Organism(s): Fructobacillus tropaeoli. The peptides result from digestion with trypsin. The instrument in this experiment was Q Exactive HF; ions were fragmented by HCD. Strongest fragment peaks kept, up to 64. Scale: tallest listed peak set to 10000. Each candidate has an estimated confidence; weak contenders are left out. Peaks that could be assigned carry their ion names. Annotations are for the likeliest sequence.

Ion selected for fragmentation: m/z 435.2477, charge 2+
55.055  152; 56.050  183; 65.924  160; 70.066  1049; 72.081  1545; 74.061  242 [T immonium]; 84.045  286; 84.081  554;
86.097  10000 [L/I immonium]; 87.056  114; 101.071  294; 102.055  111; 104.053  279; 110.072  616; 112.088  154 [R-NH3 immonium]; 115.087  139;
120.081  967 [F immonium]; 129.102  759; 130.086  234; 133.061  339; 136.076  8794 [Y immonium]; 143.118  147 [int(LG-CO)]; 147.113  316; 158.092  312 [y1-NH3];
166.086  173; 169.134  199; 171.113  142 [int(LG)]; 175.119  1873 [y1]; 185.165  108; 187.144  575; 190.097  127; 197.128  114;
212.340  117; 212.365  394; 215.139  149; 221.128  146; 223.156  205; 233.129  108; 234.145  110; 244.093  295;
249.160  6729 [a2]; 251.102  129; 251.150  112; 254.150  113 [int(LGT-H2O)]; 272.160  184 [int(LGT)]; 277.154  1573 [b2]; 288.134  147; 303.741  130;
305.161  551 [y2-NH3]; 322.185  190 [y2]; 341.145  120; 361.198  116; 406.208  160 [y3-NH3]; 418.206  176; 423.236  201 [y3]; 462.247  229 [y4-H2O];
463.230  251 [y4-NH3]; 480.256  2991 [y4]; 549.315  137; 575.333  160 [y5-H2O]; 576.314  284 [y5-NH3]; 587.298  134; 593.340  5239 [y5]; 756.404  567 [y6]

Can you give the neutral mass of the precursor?
868.481 Da, obtained as 2 × (m/z − 1.00728).

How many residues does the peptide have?
7 residues long.

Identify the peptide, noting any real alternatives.
LYLGTFR [near certain, 99%]

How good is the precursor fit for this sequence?
The calculated m/z comes out at 435.2476, for an error of +0.2 ppm.

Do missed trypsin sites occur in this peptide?
There are none.

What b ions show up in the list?
b2.